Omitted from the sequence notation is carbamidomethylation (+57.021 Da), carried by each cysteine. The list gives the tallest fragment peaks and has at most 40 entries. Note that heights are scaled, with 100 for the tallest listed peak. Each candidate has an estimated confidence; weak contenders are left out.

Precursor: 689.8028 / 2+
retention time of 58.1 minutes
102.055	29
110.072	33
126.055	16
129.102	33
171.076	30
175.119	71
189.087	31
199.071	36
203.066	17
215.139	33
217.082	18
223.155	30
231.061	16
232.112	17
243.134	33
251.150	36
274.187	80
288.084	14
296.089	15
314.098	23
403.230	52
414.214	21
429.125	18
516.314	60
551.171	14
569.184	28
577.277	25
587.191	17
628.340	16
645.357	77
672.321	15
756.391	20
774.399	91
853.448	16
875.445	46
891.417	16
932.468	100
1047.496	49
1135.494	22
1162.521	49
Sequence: ESDDGTEELEVR (near certain)
Calculated mass: 1377.5896 Da | Precursor mass error: +1.1 ppm | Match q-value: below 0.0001 | Protein's organism: Homo sapiens | Residues the ladder does not order: E1-S2
Annotation: 175.12 is y1 | 274.19 is y2 | 403.23 is y3 | 516.31 is y4 | 645.36 is y5 | 774.40 is y6 | 875.45 is y7 | 932.47 is y8 | 1047.50 is y9 | 1162.52 is y10 | 217.08 is b2 | 756.39 is y6-H2O | 199.07 is b2-H2O | 314.10 is b3-H2O | 429.13 is b4-H2O | 587.19 is b6-H2O | 102.06 is a1 | 189.09 is a2 | 203.07 is int SD | 215.14 is int EL-CO | 231.06 is int DD | 243.13 is int EL | 288.08 is int DDG

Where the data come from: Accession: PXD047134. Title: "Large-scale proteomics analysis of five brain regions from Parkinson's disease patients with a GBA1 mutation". Material from Homo sapiens was analysed. Sample conditions: material: brain tissue; clinical group: idiopathic Parkinson's disease. Digest: trypsin. Spectra were recorded on Q Exactive HF using HCD fragmentation.